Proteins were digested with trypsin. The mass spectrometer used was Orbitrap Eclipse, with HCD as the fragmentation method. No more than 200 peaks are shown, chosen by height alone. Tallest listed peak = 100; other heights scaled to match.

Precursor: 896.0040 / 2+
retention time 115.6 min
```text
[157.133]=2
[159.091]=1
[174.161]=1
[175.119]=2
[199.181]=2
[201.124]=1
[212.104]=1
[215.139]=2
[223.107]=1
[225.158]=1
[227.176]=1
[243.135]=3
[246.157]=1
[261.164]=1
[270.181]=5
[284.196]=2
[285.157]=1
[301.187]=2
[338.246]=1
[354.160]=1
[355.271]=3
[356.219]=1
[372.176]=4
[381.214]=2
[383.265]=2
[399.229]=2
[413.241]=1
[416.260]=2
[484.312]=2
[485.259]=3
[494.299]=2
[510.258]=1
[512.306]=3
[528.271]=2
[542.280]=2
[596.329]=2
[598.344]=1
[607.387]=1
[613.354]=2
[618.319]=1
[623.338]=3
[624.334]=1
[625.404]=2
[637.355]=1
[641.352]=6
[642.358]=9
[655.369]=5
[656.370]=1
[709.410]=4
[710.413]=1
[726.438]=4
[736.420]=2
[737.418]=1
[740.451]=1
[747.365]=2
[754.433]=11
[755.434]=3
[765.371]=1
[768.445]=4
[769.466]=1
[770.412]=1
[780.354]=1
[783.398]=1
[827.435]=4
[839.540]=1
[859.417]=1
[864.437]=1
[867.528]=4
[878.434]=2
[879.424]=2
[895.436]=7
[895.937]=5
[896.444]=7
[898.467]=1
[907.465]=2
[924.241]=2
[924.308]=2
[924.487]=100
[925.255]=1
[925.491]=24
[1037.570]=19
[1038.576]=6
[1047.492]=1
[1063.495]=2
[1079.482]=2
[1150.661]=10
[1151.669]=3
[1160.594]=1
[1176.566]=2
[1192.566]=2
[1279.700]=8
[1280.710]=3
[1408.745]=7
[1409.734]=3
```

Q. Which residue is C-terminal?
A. R, that is, arginine.

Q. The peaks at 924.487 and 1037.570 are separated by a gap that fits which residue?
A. The two peaks differ by 113.083; this matches leucine or isoleucine (L/I), residue mass 113.084.

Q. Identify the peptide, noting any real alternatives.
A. VGLLEELLPGQPEAVAR
Confidence: secure

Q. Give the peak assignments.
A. {"175.119": "y1+", "199.181": "internal-LL-CO", "215.139": "internal-LE-CO", "227.176": "internal-LL", "243.135": "internal-LE", "246.157": "y2+", "270.181": "b3+", "284.196": "internal-GLL", "355.271": "a4+", "356.219": "internal-LLE", "372.176": "internal-LEE", "383.265": "b4+", "399.229": "y4-NH3+", "413.241": "internal-GLLE", "416.260": "y4+", "484.312": "a5+", "485.259": "internal-LLEE", "494.299": "b5-H2O+", "512.306": "b5+", "528.271": "y5-NH3+", "613.354": "a6+", "623.338": "b6-H2O+", "641.352": "b6+", "642.358": "y6+", "726.438": "a7+", "736.420": "b7-H2O+", "737.418": "b7-H2O+ isotope", "754.433": "b7+", "755.434": "b7+ isotope", "770.412": "y7+", "827.435": "y8+", "867.528": "b8+", "907.465": "y9-NH3+", "924.487": "y9+", "925.491": "y9+ isotope", "1037.570": "y10+", "1038.576": "y10+ isotope", "1150.661": "y11+", "1151.669": "y11+ isotope", "1279.700": "y12+", "1280.710": "y12+ isotope", "1408.745": "y13+"}

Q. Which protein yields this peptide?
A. Glutathione synthetase (Gss, G3HAP7), residues 314 to 330.

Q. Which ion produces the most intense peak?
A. The ion observed at m/z 924.487 is y9+. It represents the last 9 residues (PGQPEAVAR), charge 1+.

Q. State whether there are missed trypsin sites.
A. No, none.

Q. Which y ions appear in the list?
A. y1, y2, y4, y6, y7, y8, y9, y10, y11, y12 and y13.